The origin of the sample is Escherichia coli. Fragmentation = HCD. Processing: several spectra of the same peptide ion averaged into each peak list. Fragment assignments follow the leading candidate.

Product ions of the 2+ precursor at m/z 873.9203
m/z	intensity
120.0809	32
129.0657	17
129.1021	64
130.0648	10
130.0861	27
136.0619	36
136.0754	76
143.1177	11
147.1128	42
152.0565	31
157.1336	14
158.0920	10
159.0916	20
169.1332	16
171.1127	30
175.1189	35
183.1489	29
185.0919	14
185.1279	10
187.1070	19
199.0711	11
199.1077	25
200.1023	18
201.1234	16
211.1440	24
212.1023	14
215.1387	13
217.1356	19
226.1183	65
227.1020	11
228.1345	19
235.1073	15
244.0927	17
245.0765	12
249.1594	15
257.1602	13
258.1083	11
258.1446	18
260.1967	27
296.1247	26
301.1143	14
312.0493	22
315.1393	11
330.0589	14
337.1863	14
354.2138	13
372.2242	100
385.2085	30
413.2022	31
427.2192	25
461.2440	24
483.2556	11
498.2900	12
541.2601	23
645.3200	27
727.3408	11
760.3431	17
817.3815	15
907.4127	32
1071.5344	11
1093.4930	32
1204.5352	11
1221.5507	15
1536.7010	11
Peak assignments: 147.1128: y1; 372.2242: y3; 645.3200: y6; 760.3431: y7; 907.4127: y8; 1093.4930: y9; 1221.5507: y10; 1536.7010: y13; 817.3815: y14++; 211.1440: b2; 427.2192: b4; 129.1021: y1-H2O; 130.0861: y1-NH3; 257.1602: y2-H2O; 258.1446: y2-NH3; 354.2138: y3-H2O; 483.2556: y4-H2O; 1204.5352: y10-NH3; 183.1489: a2; 413.2022: int(PTDV); 541.2601: int(PTDVQ); 727.3408: int(PTDVQW); 120.0809: immonium F; 159.0916: immonium W
Sequence: IPTDVQWFDGSEPQK 0.99
Modified residues: none; Theoretical neutral mass: 1745.8261 Da; Share of listed intensity explained: 44%; Bonds covered: 10 of 14; Order taken from the database: T3-D4, G10-E12, P13-Q14